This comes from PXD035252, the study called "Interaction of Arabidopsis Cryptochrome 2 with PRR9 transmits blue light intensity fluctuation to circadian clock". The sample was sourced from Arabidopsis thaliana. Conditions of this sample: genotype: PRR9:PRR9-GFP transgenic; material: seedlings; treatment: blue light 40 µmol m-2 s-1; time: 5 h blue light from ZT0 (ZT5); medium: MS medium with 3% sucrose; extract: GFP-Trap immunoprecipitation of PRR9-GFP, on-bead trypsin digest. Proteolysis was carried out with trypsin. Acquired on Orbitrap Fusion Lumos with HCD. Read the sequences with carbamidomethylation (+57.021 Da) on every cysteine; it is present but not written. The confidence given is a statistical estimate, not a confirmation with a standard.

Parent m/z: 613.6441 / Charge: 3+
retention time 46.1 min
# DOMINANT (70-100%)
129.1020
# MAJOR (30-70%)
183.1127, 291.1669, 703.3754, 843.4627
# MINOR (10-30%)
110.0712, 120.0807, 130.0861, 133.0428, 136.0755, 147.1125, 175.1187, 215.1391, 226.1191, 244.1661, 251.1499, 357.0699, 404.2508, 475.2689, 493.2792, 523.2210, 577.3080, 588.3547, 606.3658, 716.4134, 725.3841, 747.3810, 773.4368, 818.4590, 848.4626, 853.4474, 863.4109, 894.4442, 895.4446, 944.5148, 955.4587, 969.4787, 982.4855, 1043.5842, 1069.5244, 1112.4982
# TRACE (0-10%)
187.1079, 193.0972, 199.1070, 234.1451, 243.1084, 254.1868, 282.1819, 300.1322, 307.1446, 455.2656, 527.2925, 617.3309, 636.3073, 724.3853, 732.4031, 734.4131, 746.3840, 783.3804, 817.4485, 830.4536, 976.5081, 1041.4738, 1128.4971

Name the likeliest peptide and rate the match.
EILHIQGGQCGNQIGSK
ID confidence: very high, 99%

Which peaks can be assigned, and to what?
110.0712 = imm H; 129.1020 = y1-H2O; 130.0861 = y1-NH3; 133.0428 = imm C(cam); 147.1125 = y1; 215.1391 = a2; 234.1451 = y2; 243.1084 = int QGG; 291.1669 = y3; 300.1322 = int GNQ; 404.2508 = y4; 475.2689 = b4-H2O; 493.2792 = b4; 588.3547 = b5-H2O; 606.3658 = b5; 703.3754 = y7; 716.4134 = b6-H2O; 734.4131 = b6; 773.4368 = b7-H2O; 830.4536 = b8-H2O; 848.4626 = b8; 863.4109 = y8; 976.5081 = b9

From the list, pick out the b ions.
b4, b5, b6, b8 and b9.